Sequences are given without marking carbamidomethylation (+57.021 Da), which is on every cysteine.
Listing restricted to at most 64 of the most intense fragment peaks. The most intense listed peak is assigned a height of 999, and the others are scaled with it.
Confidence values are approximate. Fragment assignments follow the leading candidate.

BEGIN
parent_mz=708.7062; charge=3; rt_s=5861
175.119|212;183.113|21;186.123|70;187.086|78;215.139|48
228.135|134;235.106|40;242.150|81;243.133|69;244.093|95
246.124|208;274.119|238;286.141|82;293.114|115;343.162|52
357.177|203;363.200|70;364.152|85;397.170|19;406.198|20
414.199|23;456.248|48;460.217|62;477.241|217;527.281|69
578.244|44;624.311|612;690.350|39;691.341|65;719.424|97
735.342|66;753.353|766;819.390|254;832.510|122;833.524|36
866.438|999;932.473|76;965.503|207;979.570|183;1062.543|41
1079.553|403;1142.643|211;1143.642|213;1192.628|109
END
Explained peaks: y1 (175.119), int(EI-CO) (215.139), int(LN) (228.135), int(AY) (235.106), b2 (242.150), int(EI) (243.133), int(QD) (244.093), int(DVA) (286.141), int(YE) (293.114), int(QDV) (343.162), b3 (357.177), y3 (363.200), int(AYE) (364.152), int(YEI) (406.198), int(QDVA) (414.199), b4 (456.248), y4-NH3 (460.217), y4 (477.241), b5 (527.281), y5 (624.311), b6 (690.350), y6-H2O (735.342), y6 (753.353), b7 (819.390), y7 (866.438), b8 (932.473), y8 (965.503), y9 (1079.553), y10 (1192.628)
Peptide call: IQDVAYEILNVLEFNSTR (prob. 99%)
Mods: none; Monoisotopic mass: 2123.0899 Da; Share of listed intensity explained: 76%; Bond coverage: 15 of 17; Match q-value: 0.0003; From protein: Phospholipid-transporting ATPase 3 (ALA3, Q9XIE6); Residues: 558-575; Protein's organism: Arabidopsis thaliana; Observed mass: 2123.097 Da; Residues whose order the peaks leave open: I1-Q2, S16-T17

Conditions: Organism of origin: Arabidopsis thaliana. Sample conditions: strain: Col-0; material: roots; treatment: naphthyl acetic acid; dose: 5 µM; time: 3 days after treatment (17 days growth); medium: 0.3x Murashige and Skoog, 1% sucrose, liquid; extract: anti-GFP co-immunoprecipitation of crosslinked microsomes. The protein sample was treated with trypsin for digestion. Acquired on Q Exactive.